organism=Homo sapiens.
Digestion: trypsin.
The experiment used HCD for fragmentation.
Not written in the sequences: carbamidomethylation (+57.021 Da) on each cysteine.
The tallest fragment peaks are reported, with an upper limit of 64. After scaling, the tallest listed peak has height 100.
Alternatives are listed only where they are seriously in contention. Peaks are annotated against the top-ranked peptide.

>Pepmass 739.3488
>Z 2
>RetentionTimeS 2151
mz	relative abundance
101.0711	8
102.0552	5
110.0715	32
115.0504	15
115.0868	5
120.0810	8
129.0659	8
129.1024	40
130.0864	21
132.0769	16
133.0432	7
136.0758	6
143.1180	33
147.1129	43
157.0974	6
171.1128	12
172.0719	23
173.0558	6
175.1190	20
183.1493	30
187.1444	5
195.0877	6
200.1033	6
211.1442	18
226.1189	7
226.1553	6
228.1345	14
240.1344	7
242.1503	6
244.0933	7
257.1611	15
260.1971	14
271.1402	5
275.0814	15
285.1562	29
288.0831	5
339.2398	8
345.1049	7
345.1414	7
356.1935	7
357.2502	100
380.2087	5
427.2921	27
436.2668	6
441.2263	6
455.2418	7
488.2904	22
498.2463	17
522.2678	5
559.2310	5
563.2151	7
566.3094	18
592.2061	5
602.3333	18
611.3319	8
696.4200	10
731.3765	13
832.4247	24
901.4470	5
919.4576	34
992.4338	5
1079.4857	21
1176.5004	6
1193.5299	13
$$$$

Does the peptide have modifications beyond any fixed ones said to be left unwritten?
Yes. What should be reported: carbamylation on the N-terminus.

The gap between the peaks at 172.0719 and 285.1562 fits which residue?
The spacing comes out at 113.0843. That corresponds to leucine or isoleucine (L/I), residue mass 113.0841.

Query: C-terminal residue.
Lysine (K)

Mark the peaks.
147.11 y1 +K | 260.20 y2 +I | 357.25 y3 +P | 488.29 y4 +M | 602.33 y5 +N | 731.38 y6 +E | 832.42 y7 +T | 919.46 y8 +S | 1079.49 y9 +C | 1193.53 y10 +N | 115.05 b1 +[+43.0058]-A | 172.07 b2 +G | 285.16 b3 +L | 559.23 b5 +NC | 129.10 y1-H2O | 130.09 y1-NH3 | 339.24 y3-H2O | 901.45 y8-H2O | 1176.50 y10-NH3 | 257.16 a3 | 143.12 internal GL-CO | 171.11 internal GL | 183.15 internal PI-CO | 211.14 internal PI | 228.13 internal LN | 244.09 internal EN | 275.08 internal NC | 345.14 internal TEN | 102.06 imm E | 133.04 imm C(cam)

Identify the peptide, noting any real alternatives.
* [+43.0058]-AGLNCSTENMPIK | 99%

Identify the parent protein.
Eukaryotic translation initiation factor 2 subunit 1 (EIF2S1, P05198), residues 214 to 226.

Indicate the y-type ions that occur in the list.
y1, y2, y3, y4, y5, y6, y7, y8, y9 and y10.

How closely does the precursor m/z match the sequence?
The calculated m/z is 739.3423, so the error is +8.8 ppm.